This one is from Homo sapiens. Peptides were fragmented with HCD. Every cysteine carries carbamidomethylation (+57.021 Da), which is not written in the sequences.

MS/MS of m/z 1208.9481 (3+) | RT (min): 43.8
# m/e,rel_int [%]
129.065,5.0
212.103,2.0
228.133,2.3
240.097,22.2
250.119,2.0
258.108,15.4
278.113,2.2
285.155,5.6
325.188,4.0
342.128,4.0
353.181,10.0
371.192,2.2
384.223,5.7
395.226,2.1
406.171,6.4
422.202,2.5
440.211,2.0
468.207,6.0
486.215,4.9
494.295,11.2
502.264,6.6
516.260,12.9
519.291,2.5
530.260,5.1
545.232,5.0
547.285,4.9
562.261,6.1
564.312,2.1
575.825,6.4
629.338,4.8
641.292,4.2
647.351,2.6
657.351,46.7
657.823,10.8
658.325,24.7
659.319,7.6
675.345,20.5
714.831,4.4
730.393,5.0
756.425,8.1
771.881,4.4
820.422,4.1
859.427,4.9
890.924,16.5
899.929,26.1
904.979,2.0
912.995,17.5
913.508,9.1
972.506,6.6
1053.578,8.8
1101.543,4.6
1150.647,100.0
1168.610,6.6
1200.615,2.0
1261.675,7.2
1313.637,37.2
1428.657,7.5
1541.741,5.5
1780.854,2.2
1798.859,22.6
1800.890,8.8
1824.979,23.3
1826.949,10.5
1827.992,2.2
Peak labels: b12 = 1150.647 | y11 = 1313.637 | y15^2+ = 899.929 | y15 = 1798.859 | internal-EQ-H2O = 240.097 | y15-H2O^2+ = 890.924 | internal-EQ = 258.108 | y4 = 516.260 | b17 = 1826.949 | internal-EQL-H2O = 353.181 | y12 = 1428.657 | y8 = 972.506 | internal-FERE = 562.261 | y13 = 1541.741 | y6 = 730.393 | internal-EQLD = 486.215 | y7 = 859.427 | y5 = 629.338 | y9 = 1101.543 | y12^2+ = 714.831 | internal-PDE = 342.128 | internal-EQL = 371.192 | y15-H2O = 1780.854 | y4-NH3^2+ = 250.119 | b17-H2O^2+ = 904.979
First choice: GVGPLPVVLFNGM[Oxidation]PFEREQLDPDELETITMHK
Est. probability: 90%
Close rivals: none in contention
Formula: C162H254N40O50S2 | Theoretical neutral mass: 3623.8004 Da | Matched intensity: 52% | Protein's organism: Homo sapiens | Measured neutral mass: 3623.822 Da | Stretches of unproven order: G1-G12, M13-R17, E18-Q19, P22-D23, T29-K32